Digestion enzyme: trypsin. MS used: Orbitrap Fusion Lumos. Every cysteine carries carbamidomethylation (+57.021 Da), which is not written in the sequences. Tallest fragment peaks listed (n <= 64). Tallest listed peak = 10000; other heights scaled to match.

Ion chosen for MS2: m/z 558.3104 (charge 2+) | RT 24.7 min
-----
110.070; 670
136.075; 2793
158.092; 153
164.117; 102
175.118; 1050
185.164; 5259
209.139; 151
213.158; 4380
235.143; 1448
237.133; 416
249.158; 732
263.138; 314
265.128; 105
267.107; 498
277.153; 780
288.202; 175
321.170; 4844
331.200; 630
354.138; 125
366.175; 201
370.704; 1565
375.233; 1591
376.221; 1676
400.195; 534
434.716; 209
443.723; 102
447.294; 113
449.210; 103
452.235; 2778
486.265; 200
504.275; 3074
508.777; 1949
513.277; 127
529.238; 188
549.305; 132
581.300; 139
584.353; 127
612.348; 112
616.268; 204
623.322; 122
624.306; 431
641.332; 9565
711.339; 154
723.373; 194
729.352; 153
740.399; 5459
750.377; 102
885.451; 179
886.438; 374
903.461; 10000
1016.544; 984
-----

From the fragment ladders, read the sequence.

From precursor m/z 558.3104 and charge 2+, the neutral mass comes to 1114.606 Da.

y ions read from the C-terminal end; the starting point is water plus a proton (19.018):
y1 175.118: +156.100 = R
y2 288.202: +113.084 = L/I
y3 375.233: +87.031 = S
y4 504.275: +129.042 = E
y5 641.332: +137.057 = H
y6 740.399: +99.067 = V
y7 903.461: +163.062 = Y
y8 1016.544: +113.083 = L/I
Remaining mass between the last y ion and MH+: 99.07 = V

The b ladder begins at 1.007 (a proton) and is read from the N-terminus:
b2 213.158: +212.151 = a gap consistent with L/I + V
b3 376.221: +163.063 = Y
b5 612.348: +236.127 = a gap consistent with H + V

So the match is VLYVHESIR, and its mass works out to 1114.613 Da. The ladders do not distinguish L from I.

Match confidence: 0.99
Labelled peaks: 175.118 (y1), 288.202 (y2), 375.233 (y3), 504.275 (y4), 641.332 (y5), 321.170 (y5++), 740.399 (y6), 370.704 (y6++), 903.461 (y7), 452.235 (y7++), 1016.544 (y8), 508.777 (y8++), 213.158 (b2), 376.221 (b3), 612.348 (b5), 158.092 (y1-NH3), 486.265 (y4-H2O), 623.322 (y5-H2O), 624.306 (y5-NH3), 885.451 (y7-H2O), 886.438 (y7-NH3), 443.723 (y7-NH3++), 723.373 (b6-H2O), 185.164 (a2), 584.353 (a5), 549.305 (parent-H2O++), 209.139 (int(VH-CO)), 235.143 (int(YV-CO)), 237.133 (int(VH)), 249.158 (int(LY-CO)), 263.138 (int(YV)), 267.107 (int(HE)), 277.153 (int(LY)), 354.138 (int(HES)), 366.175 (int(VHE)), 400.195 (int(YVH)), 513.277 (int(LYVH)), 529.238 (int(YVHE)), 110.070 (imm. H), 136.075 (imm. Y)